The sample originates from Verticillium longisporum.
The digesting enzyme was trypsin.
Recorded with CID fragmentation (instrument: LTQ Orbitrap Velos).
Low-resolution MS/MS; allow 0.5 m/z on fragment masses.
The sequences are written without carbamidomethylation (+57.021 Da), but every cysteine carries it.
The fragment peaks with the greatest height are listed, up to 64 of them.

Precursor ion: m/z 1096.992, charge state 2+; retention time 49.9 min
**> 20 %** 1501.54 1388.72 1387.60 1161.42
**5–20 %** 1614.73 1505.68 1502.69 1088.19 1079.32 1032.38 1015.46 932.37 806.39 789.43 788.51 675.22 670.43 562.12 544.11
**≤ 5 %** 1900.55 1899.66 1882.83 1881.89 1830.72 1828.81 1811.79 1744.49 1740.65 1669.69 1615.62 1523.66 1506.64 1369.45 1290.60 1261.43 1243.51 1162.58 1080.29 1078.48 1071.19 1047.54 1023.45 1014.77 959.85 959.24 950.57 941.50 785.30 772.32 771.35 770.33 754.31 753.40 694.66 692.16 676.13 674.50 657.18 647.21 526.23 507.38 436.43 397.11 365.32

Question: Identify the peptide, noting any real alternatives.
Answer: QFSSEINPEGGDFDYAAAFK - 99%

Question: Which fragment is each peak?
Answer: 365.32 y3, 436.43 y4, 507.38 y5, 562.12 b5-NH3, 670.43 y6, 675.22 b6-NH3, 676.13 b6-NH3 M+1, 692.16 b6, 785.30 y7, 788.51 b7-H2O, 789.43 b7-NH3, 806.39 b7, 932.37 y8, 1015.46 b9-NH3, 1032.38 b9, 1047.54 y9, 1088.19 precursor-H2O²⁺, 1161.42 y11, 1162.58 y11 M+1, 1243.51 b12-H2O, 1261.43 b12, 1290.60 y12, 1369.45 y13-H2O, 1387.60 y13, 1388.72 y13 M+1, 1501.54 y14, 1502.69 y14 M+1, 1505.68 b14-H2O, 1523.66 b14, 1614.73 y15, 1615.62 y15 M+1, 1669.69 b15-NH3, 1740.65 b16-NH3, 1811.79 b17-NH3, 1828.81 b17, 1830.72 y17, 1881.89 b18-H2O

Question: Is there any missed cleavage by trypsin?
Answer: Zero.